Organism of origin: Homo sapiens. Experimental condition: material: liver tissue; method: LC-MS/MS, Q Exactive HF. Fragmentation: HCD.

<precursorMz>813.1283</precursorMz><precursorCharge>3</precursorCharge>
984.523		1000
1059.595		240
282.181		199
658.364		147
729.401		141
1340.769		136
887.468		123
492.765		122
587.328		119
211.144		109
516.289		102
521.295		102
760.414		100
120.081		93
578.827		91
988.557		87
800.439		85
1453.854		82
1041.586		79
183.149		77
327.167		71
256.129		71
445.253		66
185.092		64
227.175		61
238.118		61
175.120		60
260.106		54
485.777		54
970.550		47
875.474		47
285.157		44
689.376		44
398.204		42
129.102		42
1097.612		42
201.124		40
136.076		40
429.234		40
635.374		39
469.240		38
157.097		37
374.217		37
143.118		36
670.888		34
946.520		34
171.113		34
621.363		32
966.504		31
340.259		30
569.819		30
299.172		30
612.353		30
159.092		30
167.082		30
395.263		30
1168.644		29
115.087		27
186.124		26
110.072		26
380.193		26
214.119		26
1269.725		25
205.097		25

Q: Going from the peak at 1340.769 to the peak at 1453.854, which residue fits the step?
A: Delta = 113.085; match: leucine or isoleucine (L/I) (residue mass 113.084).

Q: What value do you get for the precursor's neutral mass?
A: With 1.00728 as the proton mass, (m/z − 1.00728) × 3 = 2436.363 Da.

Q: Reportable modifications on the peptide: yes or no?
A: No modifications to list.

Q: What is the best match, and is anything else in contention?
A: LSVPNVHGALAPLAIPSAAAAAAAAGR
Confidence: firm

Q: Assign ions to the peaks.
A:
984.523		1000 y12
1059.595		240 b11
282.181		199 b3-H2O
658.364		147 y8
729.401		141 y9
1340.769		136 b14
887.468		123 y11
492.765		122 y12 2+
587.328		119 y7
211.144		109 int PL
516.289		102 y6
521.295		102 b11-H2O 2+
760.414		100 ?
120.081		93 ?
578.827		91 b12 2+
988.557		87 b10
800.439		85 y10
1453.854		82 b15
1041.586		79 b11-H2O
183.149		77 int PL-CO
327.167		71 int PSAA
256.129		71 int PSA
445.253		66 y5
185.092		64 int PS
227.175		61 ?
238.118		61 int PSA-H2O
175.120		60 y1
260.106		54 ?
485.777		54 b10-H2O 2+
970.550		47 b10-H2O
875.474		47 b9
285.157		44 int AAAA
689.376		44 ?
398.204		42 int SVPN
129.102		42 ?
1097.612		42 y13
201.124		40 b2
136.076		40 ?
429.234		40 b9-H2O 2+
635.374		39 b13 2+
469.240		38 int PSAAAA
157.097		37 int PS-CO
374.217		37 y4
143.118		36 ?
670.888		34 b14 2+
946.520		34 ?
171.113		34 ?
621.363		32 ?
966.504		31 y12-H2O
340.259		30 ?
569.819		30 b12-H2O 2+
299.172		30 ?
612.353		30 ?
159.092		30 ?
167.082		30 int PS-H2O
395.263		30 int LAPL
1168.644		29 y14
115.087		27 ?
186.124		26 int NV-CO
110.072		26 imm H
380.193		26 ?
214.119		26 int NV
1269.725		25 b13
205.097		25 ?

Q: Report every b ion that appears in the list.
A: b2, b9, b10, b11, b12, b13, b14 and b15.

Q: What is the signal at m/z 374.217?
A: The ion y4 gives the peak at m/z 374.217; it corresponds to the last 4 residues (AAGR), charge 1+.

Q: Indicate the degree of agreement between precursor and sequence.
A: The computed m/z is 813.1273; the error is therefore +1.2 ppm.